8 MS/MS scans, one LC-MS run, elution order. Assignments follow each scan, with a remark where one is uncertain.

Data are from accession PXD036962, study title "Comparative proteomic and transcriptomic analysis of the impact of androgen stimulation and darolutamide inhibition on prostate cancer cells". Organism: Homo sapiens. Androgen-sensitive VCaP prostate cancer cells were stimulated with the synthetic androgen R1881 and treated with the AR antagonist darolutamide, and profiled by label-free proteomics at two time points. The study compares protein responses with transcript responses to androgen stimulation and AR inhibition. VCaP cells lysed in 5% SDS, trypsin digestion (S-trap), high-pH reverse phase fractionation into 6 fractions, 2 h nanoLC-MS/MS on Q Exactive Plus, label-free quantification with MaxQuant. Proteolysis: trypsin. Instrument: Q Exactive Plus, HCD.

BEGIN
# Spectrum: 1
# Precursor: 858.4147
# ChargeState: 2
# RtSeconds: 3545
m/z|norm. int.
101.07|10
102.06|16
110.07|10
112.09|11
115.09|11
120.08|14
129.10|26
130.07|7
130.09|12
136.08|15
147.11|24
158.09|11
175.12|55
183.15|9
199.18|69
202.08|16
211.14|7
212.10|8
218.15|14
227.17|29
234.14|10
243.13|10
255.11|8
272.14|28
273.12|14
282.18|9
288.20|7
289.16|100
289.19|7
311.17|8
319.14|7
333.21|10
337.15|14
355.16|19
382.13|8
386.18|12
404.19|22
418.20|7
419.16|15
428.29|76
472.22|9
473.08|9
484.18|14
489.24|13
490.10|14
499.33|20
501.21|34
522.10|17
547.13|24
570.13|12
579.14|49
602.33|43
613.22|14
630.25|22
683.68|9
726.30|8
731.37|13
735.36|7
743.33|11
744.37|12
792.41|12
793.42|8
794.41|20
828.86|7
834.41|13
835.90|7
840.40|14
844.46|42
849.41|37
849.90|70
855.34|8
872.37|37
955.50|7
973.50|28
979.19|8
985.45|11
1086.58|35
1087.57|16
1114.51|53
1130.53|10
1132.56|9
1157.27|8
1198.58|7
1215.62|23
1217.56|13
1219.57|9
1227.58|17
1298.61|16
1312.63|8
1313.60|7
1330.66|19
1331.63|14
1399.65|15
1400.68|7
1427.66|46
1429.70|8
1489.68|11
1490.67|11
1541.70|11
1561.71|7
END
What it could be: {"(fo)-SNRDELELELAENR": "80%"}
Fragment annotation:
175.12  y1
289.16  y2
418.20  y3
489.24  y4
602.33  y5
731.37  y6
844.46  y7
973.50  y8
1086.58  y9
1215.62  y10
1330.66  y11
386.18  b3
501.21  b4
630.25  b5
743.33  b6
872.37  b7
985.45  b8
1114.51  b9
1227.58  b10
1298.61  b11
1427.66  b12
1541.70  b13
158.09  y1-NH3
272.14  y2-NH3
472.22  y4-NH3
955.50  y8-H2O
1198.58  y10-NH3
1312.63  y11-H2O
1313.60  y11-NH3
735.36  y12-NH3^2
484.18  b4-NH3
613.22  b5-NH3
726.30  b6-NH3
855.34  b7-NH3
202.08  a2
849.41  precursor-H2O^2
849.90  precursor-NH3^2
243.13  int EL
102.06  E immonium
112.09  R-NH3 immonium

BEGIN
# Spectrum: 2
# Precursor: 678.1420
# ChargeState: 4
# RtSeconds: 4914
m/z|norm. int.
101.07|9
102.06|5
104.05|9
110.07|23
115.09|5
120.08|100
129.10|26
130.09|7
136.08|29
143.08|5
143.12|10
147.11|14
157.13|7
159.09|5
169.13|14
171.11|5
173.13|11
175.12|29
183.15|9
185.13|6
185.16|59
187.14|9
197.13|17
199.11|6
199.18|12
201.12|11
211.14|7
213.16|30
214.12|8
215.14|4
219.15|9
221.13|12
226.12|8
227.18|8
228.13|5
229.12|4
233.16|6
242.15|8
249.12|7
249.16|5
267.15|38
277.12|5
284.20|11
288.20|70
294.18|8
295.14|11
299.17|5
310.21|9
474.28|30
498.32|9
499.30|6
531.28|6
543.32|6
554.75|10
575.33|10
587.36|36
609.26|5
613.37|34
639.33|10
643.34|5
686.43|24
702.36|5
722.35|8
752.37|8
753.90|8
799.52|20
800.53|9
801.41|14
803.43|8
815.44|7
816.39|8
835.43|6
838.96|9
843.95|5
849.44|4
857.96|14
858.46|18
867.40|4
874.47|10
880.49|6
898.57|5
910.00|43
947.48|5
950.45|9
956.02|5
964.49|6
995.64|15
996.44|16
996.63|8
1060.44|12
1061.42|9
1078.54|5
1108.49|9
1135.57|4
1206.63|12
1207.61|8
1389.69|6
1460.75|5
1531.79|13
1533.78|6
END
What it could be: {"N(deam)ELHNLLDKPQLQGIPVLVLGNKR": "60%", "NELHN(deam)LLDKPQLQGIPVLVLGNKR": "35%"}
These differ only in where the modification sits.
Fragment annotation, assuming the first:
175.12  y1
474.28  y4
587.36  y5
294.18  y5^2
686.43  y6
799.52  y7
898.57  y8
995.64  y9
498.32  y9^2
609.26  b5
722.35  b6
835.43  b7
950.45  b8
1078.54  b9
801.41  b14^2
857.96  b15^2
956.02  b17^2
643.34  b11-H2O^2
849.44  b15-NH3^2
299.17  int LQG
310.21  int IPV
101.07  Q immonium
102.06  E immonium
110.07  H immonium
858.46  b15^2+i

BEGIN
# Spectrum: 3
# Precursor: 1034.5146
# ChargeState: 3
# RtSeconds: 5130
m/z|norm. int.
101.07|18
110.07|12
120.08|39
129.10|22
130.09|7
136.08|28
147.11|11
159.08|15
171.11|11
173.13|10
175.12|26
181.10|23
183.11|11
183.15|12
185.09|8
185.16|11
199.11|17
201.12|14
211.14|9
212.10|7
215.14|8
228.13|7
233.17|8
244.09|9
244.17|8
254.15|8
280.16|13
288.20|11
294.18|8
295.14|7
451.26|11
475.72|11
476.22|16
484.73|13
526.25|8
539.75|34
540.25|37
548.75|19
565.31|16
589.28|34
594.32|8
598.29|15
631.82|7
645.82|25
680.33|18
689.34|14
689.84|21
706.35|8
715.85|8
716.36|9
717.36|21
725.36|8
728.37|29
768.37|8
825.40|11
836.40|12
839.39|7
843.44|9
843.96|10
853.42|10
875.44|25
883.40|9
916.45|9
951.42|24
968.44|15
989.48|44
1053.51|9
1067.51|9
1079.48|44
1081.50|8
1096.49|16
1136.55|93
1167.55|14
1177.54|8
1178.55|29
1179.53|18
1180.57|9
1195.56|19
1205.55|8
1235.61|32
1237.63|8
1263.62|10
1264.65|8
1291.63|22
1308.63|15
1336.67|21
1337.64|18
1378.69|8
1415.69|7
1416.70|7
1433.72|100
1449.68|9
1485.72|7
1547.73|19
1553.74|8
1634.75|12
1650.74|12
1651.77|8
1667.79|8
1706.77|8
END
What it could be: {"QPIRENDDQVLSASNPTVFNFYNYLR with an M+1 precursor": "98%"}
Calculated monoisotopic mass: 3099.5050 Da
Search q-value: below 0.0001
Species: Homo sapiens
Residues whose order the peaks leave open: Q1-D7, S12-S14
Fragment annotation:
175.12  y1
288.20  y2
451.26  y3
565.31  y4
728.37  y5
875.44  y6
989.48  y7
1136.55  y8
1235.61  y9
1336.67  y10
1433.72  y11
717.36  y11^2
853.42  b7
968.44  b8
484.73  b8^2
1096.49  b9
548.75  b9^2
1195.56  b10
598.29  b10^2
1308.63  b11
1553.74  b14
1667.79  b15
1415.69  y11-H2O
1416.70  y11-NH3
836.40  b7-NH3
951.42  b8-NH3
475.72  b8-H2O^2
476.22  b8-NH3^2
1079.48  b9-NH3
539.75  b9-H2O^2
540.25  b9-NH3^2
1177.54  b10-H2O
1178.55  b10-NH3
589.28  b10-H2O^2
1291.63  b11-NH3
645.82  b11-H2O^2
689.34  b12-H2O^2
689.84  b12-NH3^2
1449.68  b13-NH3
725.36  b13-NH3^2
768.37  b14-H2O^2
1650.74  b15-NH3
825.40  b15-H2O^2
101.07  a1
159.08  int SA
171.11  int PT-CO
173.13  int LS-CO
181.10  int PT-H2O
183.11  int LS-H2O
183.15  int PI-CO
199.11  int PT
201.12  int LS
211.14  int PI
212.10  int NP
228.13  int QV
244.09  int EN
706.35  int PTVFNF
120.08  F immonium
136.08  Y immonium

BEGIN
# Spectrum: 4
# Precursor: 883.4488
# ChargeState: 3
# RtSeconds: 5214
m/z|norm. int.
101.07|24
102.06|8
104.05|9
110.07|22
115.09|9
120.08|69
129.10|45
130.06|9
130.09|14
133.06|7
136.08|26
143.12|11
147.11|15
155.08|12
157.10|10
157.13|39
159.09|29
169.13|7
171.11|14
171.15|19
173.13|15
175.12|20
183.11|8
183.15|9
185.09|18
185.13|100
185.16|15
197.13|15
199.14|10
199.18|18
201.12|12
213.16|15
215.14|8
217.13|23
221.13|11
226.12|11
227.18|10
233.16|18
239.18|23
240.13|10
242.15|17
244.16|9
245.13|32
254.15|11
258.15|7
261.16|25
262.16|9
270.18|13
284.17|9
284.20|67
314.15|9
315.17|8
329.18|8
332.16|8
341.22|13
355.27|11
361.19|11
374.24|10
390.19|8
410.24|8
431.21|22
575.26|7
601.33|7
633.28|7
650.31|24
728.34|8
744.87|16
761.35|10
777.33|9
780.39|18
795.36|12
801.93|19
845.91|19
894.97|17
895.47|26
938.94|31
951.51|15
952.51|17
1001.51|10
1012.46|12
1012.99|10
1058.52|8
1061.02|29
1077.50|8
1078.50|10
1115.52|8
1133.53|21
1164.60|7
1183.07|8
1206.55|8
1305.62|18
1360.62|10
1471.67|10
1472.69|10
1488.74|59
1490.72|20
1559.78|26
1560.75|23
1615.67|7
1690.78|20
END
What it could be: {"LAVVGSPFWMAPEVLRDEPYNEK with an M+1 precursor": "99%"}
Calculated monoisotopic mass: 2646.3152 Da
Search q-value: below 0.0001
Species: Homo sapiens
Residues whose order the peaks leave open: L1-A2, V4-S6, P12-E18, P19-Y20, N21-E22
Fragment annotation:
147.11  y1
390.19  y3
650.31  y5
1488.74  y12
744.87  y12^2
1559.78  y13
780.39  y13^2
1690.78  y14
845.91  y14^2
938.94  y15^2
1012.46  y16^2
1061.02  y17^2
185.13  b2
284.20  b3
129.10  y1-H2O
130.09  y1-NH3
258.15  y2-H2O
633.28  y5-NH3
761.35  y6-H2O
157.13  a2
270.18  int AVV
314.15  int SPF-H2O
332.16  int SPF
431.21  int PFW
102.06  E immonium
104.05  M immonium
120.08  F immonium
136.08  Y immonium
159.09  W immonium

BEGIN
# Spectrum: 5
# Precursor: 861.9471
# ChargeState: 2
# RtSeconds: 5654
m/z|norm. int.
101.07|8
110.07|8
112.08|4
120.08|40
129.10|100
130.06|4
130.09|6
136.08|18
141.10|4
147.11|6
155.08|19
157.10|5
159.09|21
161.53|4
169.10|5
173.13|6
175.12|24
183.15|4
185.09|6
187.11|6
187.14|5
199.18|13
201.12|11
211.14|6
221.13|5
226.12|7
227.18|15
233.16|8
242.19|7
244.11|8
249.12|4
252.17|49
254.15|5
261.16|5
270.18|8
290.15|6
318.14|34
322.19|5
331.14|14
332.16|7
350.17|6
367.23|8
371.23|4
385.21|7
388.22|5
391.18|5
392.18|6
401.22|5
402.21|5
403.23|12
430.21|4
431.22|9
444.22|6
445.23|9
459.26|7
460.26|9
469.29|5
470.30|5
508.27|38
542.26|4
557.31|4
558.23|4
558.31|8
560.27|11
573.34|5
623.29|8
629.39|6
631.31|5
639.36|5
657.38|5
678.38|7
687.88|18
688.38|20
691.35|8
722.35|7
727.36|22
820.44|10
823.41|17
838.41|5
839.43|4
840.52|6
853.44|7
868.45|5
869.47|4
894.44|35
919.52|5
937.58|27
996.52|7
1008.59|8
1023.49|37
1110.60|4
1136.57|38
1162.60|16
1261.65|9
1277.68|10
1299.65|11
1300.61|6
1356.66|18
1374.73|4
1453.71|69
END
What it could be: {"(fo)-LKPGYLEATVDWFR": "80%", "LK(fo)PGYLEATVDWFR": "5%"}
These differ only in where the modification sits.
Species: Homo sapiens
Fragment annotation, assuming the first:
175.12  y1
322.19  y2
508.27  y3
623.29  y4
722.35  y5
823.41  y6
894.44  y7
1023.49  y8
1136.57  y9
1356.66  y11
1453.71  y12
727.36  y12^2
270.18  b2
367.23  b3
252.17  b2-H2O
242.19  a2
853.44  precursor-NH3^2
155.08  int PG
173.13  int TV-CO
201.12  int TV
318.14  int PGY
560.27  int PGYLE
631.31  int PGYLEA
120.08  F immonium
136.08  Y immonium
159.09  W immonium

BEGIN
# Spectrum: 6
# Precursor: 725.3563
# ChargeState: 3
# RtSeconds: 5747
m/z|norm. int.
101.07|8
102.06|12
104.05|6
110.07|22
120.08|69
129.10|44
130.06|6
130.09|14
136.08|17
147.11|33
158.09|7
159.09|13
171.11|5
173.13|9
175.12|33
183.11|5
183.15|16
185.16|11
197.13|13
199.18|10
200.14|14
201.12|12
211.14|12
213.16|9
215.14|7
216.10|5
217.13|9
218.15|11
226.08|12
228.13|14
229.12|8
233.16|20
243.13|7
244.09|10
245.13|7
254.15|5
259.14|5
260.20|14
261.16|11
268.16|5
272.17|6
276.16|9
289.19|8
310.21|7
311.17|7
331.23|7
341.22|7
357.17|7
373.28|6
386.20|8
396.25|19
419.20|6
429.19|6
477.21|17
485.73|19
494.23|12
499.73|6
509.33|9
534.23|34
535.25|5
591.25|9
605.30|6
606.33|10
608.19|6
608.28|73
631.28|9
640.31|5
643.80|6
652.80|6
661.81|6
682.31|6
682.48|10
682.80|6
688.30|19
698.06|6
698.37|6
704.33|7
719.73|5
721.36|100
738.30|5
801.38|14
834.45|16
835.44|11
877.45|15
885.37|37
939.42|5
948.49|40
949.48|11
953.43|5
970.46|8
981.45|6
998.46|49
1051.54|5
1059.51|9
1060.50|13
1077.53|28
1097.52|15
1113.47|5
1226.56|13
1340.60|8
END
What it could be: {"IFEDHENLVENLLNW(diox)TR": "90%"}
Calculated monoisotopic mass: 2173.0440 Da
Error: +1.4 ppm
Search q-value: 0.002
Species: Homo sapiens
Residues whose order the peaks leave open: I1-F2, E3-N7
Fragment annotation:
175.12  y1
276.16  y2
494.23  y3
608.28  y4
721.36  y5
834.45  y6
948.49  y7
1077.53  y8
261.16  b2
885.37  b7
998.46  b8
499.73  b8^2
1097.52  b9
1226.56  b10
1340.60  b11
158.09  y1-NH3
259.14  y2-NH3
477.21  y3-NH3
591.25  y4-NH3
704.33  y5-NH3
1059.51  y8-H2O
1060.50  y8-NH3
661.81  b11-H2O^2
233.16  a2
970.46  a8
185.16  int LV-CO
200.14  int NL-CO
201.12  int VE-CO
213.16  int LV
216.10  int EN-CO
226.08  int EN-H2O
228.13  int NL
229.12  int VE
244.09  int EN
341.22  int NLL
357.17  int ENL
102.06  E immonium
110.07  H immonium
120.08  F immonium
159.09  W immonium

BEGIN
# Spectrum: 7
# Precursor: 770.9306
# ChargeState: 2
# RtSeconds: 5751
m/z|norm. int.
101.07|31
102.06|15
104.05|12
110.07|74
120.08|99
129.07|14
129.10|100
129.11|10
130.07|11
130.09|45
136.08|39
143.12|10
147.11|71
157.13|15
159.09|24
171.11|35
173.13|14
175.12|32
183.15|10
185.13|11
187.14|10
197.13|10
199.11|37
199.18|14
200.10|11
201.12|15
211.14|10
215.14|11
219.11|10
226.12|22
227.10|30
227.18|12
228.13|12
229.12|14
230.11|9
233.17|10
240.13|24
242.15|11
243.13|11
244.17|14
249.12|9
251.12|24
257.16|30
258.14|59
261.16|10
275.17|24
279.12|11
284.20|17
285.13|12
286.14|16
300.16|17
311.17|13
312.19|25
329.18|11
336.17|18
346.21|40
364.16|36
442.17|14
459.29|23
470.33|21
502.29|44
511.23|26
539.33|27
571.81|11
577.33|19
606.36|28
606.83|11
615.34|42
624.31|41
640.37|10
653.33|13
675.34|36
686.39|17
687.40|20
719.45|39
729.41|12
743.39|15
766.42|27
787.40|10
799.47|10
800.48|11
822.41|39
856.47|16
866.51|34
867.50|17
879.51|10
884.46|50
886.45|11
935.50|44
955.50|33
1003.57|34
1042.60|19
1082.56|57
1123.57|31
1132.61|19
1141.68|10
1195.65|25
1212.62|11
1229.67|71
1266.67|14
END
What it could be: {"(fo)-GLLPEHFLFLAQK": "85%"}
Calculated monoisotopic mass: 1539.8450 Da
Error: +1.1 ppm
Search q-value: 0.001
Species: Homo sapiens
Residues whose order the peaks leave open: G1-L2
Fragment annotation:
147.11  y1
275.17  y2
346.21  y3
459.29  y4
606.36  y5
719.45  y6
866.51  y7
1003.57  y8
502.29  y8^2
1132.61  y9
1229.67  y10
615.34  y10^2
199.11  b2
312.19  b3
675.34  b6
822.41  b7
935.50  b8
1082.56  b9
1195.65  b10
129.10  y1-H2O
130.09  y1-NH3
257.16  y2-H2O
258.14  y2-NH3
329.18  y3-NH3
606.83  y10-NH3^2
171.11  a2
284.20  a3
157.13  int LA-CO
183.15  int LP-CO
185.13  int LA
199.18  int LL-CO
200.10  int AQ
211.14  int LP
227.10  int PE
227.18  int LL
233.17  int FL-CO
261.16  int FL
285.13  int HF
364.16  int PEH
511.23  int PEHF
624.31  int PEHFL
101.07  Q immonium
102.06  E immonium
110.07  H immonium
120.08  F immonium

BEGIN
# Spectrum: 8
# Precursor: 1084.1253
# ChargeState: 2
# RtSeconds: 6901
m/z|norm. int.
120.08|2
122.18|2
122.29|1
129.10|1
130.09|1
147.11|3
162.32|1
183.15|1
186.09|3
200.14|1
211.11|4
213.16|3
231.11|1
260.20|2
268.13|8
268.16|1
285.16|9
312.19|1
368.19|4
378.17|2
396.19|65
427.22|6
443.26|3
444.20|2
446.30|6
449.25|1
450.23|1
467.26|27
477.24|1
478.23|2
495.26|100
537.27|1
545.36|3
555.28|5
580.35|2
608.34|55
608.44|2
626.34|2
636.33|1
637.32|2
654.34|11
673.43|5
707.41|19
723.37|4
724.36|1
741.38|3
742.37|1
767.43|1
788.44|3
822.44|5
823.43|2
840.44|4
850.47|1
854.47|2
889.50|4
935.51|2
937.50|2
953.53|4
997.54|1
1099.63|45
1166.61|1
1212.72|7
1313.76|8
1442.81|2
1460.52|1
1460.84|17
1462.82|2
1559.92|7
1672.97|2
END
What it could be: {"LN(-nh3)GQVLVFTLPLTDQVSVIK": "60%", "LNGQ(-nh3)VLVFTLPLTDQVSVIK": "15%"}
These differ only in where the modification sits.
Fragment annotation, assuming the first:
147.11  y1
260.20  y2
446.30  y4
545.36  y5
673.43  y6
788.44  y7
889.50  y8
1099.63  y10
1212.72  y11
1313.76  y12
1460.84  y13
1559.92  y14
1672.97  y15
211.11  b2
268.13  b3
396.19  b4
495.26  b5
608.34  b6
707.41  b7
854.47  b8
129.10  y1-H2O
130.09  y1-NH3
1442.81  y13-H2O
378.17  b4-H2O
477.24  b5-H2O
478.23  b5-NH3
937.50  b9-H2O
368.19  a4
467.26  a5
580.35  a6
186.09  int GQ
213.16  int VL
285.16  int GQV
312.19  int TLP
427.22  int PLTD
555.28  int PLTDQ
654.34  int PLTDQV
120.08  F immonium